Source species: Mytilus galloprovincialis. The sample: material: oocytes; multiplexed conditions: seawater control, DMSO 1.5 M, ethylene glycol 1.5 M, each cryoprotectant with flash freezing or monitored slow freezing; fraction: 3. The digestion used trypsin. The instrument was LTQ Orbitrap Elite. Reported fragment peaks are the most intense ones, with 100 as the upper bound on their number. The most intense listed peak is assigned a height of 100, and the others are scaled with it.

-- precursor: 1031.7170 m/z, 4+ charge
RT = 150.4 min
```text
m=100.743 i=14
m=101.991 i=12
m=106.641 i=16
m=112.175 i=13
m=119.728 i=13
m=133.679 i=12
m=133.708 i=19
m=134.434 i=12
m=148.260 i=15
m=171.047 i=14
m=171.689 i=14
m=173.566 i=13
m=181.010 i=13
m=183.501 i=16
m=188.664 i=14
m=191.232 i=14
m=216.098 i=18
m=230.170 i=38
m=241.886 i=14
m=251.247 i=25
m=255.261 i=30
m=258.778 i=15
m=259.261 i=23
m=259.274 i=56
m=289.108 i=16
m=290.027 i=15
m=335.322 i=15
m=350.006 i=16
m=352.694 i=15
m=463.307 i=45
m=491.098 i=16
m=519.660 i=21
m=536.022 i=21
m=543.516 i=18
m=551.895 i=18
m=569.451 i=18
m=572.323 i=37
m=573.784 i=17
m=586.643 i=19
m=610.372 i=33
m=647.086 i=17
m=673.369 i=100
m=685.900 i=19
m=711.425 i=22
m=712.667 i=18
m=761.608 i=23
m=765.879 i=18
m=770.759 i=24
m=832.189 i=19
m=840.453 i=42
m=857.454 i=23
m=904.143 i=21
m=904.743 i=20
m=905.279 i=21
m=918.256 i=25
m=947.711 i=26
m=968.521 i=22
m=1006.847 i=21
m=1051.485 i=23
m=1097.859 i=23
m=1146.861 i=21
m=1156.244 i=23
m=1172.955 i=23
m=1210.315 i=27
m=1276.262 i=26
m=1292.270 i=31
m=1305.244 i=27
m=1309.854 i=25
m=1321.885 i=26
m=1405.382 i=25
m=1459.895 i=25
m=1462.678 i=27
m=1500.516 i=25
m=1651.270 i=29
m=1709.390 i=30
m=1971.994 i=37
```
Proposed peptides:
* (+229.16)-NLDTPSSSESAESISC(+57.02)YTIDSYM(+15.99)EDQQETFSK(+229.16) (confidence 0.90)
PTMs: a TMT 6/10/11-plex tag on the N-terminus, carbamidomethylation on C16, oxidation on M23 and a TMT 6/10/11-plex tag on K32
Formula: C167[13C]8H269N39[15N]2O69S2
Error: -1.5 ppm
Bond coverage: 7 of 31
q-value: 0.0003
Protein match: Cytochrome c oxidase subunit 2 (COII, Q5F0J6)
Position in protein: 114-145
Protein's organism: Mytilus galloprovincialis
Precursor neutral mass: 4122.839 Da
Peak labels:
m/z 230.170: whole tag
m/z 463.307: y2
m/z 572.323: b3
m/z 610.372: y3
m/z 673.369: b4
m/z 711.425: y4
m/z 857.454: b6
m/z 968.521: y6